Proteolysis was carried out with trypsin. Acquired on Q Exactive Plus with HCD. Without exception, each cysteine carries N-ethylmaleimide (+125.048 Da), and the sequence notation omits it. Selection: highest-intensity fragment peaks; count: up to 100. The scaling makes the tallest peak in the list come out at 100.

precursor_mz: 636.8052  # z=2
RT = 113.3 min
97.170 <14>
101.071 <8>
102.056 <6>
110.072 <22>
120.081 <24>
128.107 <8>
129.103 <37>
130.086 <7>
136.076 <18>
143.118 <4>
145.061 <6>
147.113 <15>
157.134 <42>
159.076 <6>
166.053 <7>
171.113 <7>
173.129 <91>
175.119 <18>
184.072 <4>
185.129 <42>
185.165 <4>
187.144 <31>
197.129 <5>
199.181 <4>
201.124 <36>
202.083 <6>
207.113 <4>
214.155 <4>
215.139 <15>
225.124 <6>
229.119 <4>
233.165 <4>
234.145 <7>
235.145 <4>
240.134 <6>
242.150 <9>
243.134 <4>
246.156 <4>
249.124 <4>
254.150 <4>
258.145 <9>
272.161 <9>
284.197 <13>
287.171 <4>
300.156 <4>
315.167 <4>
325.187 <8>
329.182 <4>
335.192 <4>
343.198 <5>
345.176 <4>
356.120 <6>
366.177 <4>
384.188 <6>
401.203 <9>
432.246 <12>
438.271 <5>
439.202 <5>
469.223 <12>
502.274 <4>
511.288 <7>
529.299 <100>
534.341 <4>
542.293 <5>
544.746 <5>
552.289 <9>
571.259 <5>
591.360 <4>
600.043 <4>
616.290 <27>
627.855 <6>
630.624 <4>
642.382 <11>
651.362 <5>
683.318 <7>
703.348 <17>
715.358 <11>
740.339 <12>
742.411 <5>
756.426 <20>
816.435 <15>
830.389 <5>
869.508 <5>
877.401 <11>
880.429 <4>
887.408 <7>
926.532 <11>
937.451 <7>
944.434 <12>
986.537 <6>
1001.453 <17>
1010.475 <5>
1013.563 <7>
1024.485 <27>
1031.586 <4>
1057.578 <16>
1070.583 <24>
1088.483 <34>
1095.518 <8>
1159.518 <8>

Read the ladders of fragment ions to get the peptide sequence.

The precursor, m/z 636.8052 with charge state 2+, has neutral mass 1271.596 Da.

From a start of water plus a proton (19.018), the y ions read from the C-terminal end:
y1 175.119: +156.101 = R
y3 469.223: +294.104 = perhaps F + M(+15.99), or M + Y (order unknown)
y4 616.290: +147.067 = F
y5 715.358: +99.068 = V
y6 830.389: +115.031 = D
y7 887.408: +57.019 = G
y8 944.434: +57.026 = G
y9 1001.453: +57.019 = G
y10 1088.483: +87.030 = S
y11 1159.518: +71.035 = A
What is left from the last y ion to MH+: 113.09 = L/I

b-ion ladder, read starting at the N-terminus, from a single proton (1.007):
b2 185.129: +184.122 = perhaps A + L/I (order unknown)
b3 272.161: +87.032 = S
b4 329.182: +57.021 = G

Sequence with mass gaps: LASGGGDVF[gap 294.104]R. Each L may be isoleucine.

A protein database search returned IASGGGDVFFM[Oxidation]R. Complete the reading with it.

294.104 Da is FM[Oxidation], whose residues add up to 294.104.
Its calculated mass is 1271.597 Da, and the precursor gives 1271.596.

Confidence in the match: secure, 99%
Annotated peaks: y1 (175.12) | y3 (469.22) | y4 (616.29) | y5 (715.36) | y6 (830.39) | y7 (887.41) | y8 (944.43) | y9 (1001.45) | y10 (1088.48) | y10++ (544.75) | y11 (1159.52) | b2 (185.13) | b3 (272.16) | b4 (329.18) | y4-CH4SO (552.29) | y5-CH4SO (651.36) | y8-CH4SO (880.43) | y9-CH4SO (937.45) | y10-CH4SO (1024.49) | y11-CH4SO (1095.52) | y11-H2O++ (571.26) | b3-H2O (254.15) | a2 (157.13) | internal-SGG-H2O (184.07) | internal-SGG (202.08) | imm F (120.08)
Probable co-eluting peptide: SLGSGLNLPPTSK, charge 2, m/z 635.86; its peaks: y1 (147.11) | b2 (201.12) | y2 (234.15) | b3 (258.15) | y3 (335.19) | b4 (345.18) | y4 (432.25) | y5 (529.30) | y6 (642.38) | b8 (742.41) | y7 (756.43) | y8 (869.51) | y9 (926.53) | y10 (1013.56) | y11 (1070.58)